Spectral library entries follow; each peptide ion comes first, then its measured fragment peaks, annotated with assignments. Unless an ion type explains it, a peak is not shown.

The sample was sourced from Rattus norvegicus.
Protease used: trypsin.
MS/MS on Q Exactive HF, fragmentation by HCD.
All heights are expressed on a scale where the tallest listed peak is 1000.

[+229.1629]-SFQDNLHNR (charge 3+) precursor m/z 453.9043
peak 110.072 1000 = immonium H
peak 112.087 192 = immonium R-NH3
peak 175.119 659 = y1+
peak 213.614 248 = y3++
peak 230.171 937 = tag ion
peak 272.137 196 = y2-NH3+
peak 289.163 348 = y2+
peak 317.203 278 = b1+
peak 426.219 765 = y3+
peak 464.271 515 = b2+
peak 707.358 459 = b4+
peak 821.399 869 = b5+
Assignment confidence: very high, 99%